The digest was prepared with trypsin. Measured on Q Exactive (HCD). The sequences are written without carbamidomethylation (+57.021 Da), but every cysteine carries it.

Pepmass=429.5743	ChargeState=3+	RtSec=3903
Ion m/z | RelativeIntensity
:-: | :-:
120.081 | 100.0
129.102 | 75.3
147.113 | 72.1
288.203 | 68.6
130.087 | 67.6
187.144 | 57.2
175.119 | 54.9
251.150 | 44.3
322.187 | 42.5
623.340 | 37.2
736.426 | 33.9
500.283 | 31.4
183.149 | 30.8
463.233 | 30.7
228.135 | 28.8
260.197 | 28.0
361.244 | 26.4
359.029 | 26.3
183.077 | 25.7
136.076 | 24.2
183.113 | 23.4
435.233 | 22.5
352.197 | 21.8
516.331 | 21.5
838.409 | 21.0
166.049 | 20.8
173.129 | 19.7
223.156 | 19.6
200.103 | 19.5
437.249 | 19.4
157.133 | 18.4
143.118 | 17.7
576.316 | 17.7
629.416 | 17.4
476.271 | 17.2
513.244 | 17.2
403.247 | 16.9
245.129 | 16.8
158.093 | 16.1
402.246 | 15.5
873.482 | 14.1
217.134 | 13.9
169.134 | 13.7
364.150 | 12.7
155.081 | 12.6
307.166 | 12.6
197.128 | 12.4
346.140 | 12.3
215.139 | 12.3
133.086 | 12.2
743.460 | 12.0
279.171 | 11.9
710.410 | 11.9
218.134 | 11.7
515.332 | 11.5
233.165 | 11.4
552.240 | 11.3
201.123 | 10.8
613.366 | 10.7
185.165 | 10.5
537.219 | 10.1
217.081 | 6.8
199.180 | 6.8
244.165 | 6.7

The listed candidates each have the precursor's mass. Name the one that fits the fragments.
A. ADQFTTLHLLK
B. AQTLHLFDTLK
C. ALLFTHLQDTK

B, peptide AQTLHLFDTLK. Tally of matched b and y ions: 3 for A, 9 for B and 1 for C.

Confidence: 0.99
Peak annotations: 147.113: y1, 260.197: y2, 361.244: y3, 476.271: y4, 623.340: y5, 736.426: y6, 873.482: y7, 437.249: y7++, 200.103: b2, 129.102: y1-H2O, 130.087: y1-NH3, 183.077: b2-NH3, 346.140: int(FDT-H2O), 352.197: int(TLH), 364.150: int(FDT), 513.244: int(HLFD), 120.081: imm. F